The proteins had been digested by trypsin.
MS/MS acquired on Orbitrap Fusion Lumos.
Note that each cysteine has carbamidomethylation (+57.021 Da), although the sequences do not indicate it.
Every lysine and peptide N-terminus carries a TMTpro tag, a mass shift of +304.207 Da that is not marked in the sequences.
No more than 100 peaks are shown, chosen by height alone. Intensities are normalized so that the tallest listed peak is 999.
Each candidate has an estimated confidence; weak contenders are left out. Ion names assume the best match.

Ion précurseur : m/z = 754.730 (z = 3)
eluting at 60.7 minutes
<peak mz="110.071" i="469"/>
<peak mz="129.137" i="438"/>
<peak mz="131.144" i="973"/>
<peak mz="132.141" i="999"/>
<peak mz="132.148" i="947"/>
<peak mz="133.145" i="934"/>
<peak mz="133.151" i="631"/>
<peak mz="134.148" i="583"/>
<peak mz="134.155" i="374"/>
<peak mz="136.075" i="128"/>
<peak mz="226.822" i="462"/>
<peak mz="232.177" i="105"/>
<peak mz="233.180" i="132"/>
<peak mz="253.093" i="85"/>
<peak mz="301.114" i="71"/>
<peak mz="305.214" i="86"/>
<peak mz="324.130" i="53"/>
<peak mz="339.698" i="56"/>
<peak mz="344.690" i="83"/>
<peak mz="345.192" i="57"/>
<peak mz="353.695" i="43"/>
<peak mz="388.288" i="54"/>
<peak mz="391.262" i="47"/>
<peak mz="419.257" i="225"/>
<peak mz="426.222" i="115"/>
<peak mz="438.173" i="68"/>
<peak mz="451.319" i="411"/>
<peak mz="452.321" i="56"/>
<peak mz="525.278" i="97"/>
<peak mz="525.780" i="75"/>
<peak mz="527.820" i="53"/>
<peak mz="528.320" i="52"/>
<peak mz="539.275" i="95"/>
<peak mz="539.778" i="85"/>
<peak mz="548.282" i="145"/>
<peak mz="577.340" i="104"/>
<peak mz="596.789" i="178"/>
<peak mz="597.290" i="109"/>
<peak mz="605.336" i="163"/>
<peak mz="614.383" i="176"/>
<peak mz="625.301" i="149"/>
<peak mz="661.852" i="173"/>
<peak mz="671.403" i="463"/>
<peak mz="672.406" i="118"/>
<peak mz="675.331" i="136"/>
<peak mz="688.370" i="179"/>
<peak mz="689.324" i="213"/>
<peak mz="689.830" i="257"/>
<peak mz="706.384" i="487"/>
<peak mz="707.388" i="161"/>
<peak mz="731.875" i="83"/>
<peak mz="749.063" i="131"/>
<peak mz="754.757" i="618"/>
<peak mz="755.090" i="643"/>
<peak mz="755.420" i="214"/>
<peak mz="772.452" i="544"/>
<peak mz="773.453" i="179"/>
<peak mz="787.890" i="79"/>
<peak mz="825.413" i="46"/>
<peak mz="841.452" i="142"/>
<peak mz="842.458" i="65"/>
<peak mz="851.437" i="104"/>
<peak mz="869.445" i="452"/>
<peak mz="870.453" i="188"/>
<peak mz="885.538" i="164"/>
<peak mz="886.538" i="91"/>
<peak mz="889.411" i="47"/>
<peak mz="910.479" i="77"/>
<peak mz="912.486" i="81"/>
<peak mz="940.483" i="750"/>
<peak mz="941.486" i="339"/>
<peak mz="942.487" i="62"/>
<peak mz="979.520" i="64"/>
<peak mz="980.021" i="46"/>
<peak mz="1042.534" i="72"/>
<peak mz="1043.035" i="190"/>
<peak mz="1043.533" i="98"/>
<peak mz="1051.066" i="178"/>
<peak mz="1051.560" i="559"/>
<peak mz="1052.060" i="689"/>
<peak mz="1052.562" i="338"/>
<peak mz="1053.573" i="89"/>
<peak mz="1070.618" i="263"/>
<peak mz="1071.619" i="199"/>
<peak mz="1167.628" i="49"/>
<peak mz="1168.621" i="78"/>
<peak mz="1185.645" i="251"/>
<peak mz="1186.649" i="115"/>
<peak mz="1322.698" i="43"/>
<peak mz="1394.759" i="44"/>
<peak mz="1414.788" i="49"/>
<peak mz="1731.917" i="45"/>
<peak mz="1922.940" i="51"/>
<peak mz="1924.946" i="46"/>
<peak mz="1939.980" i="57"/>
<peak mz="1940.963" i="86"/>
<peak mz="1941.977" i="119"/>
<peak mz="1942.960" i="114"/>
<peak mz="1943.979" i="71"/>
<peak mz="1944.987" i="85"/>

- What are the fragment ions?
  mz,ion
451.319,y1 +K
614.383,y2 +Y
671.403,y3 +G
772.452,y4 +T
885.538,y5 +L
1070.618,y7 +GQ
1185.645,y8 +N(deam)
1322.698,y9 +H
661.852,y9^2
419.257,b1 +N
605.336,b2 +W
706.384,b3 +T
869.445,b4 +Y
940.483,b5 +A
539.275,b6^2 +H
596.789,b7^2 +N(deam)
625.301,b8^2 +G
689.324,b9^2 +Q
1167.628,y8-H2O
1168.621,y8-NH3
688.370,b3-H2O
851.437,b4-H2O
391.262,a1
577.340,a2
841.452,a4
912.486,a5
253.093,int(HN(deam))
301.114,int(N(deam)GQ)
324.130,int(AHN(deam))
438.173,int(HN(deam)GQ)
110.071,imm(H)
136.075,imm(Y)
305.214,intact tag
129.137,reporter ion
131.144,reporter ion
132.141,reporter ion
132.148,reporter ion
133.145,reporter ion
133.151,reporter ion
134.148,reporter ion
134.155,reporter ion
452.321,y1 iso1
539.778,b6^2 iso1
597.290,b7^2 iso1
672.406,y3 iso1
689.830,b9^2 iso1
707.388,b3 iso1
773.453,y4 iso1
842.458,a4 iso1
870.453,b4 iso1
886.538,y5 iso1
941.486,b5 iso1
942.487,b5 iso2
1071.619,y7 iso1
1186.649,y8 iso1

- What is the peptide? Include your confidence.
  NWTYAHN(deam)GQLTGYK (very strong, 99%)

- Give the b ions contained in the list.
  b1, b2, b3, b4, b5, b6, b7, b8 and b9.

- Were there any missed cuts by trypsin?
  Missed sites: 0.

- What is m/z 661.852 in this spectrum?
  The annotation at m/z 661.852 is y9^2, which stands for the last 9 residues (HNGQLTGYK), charge 2+.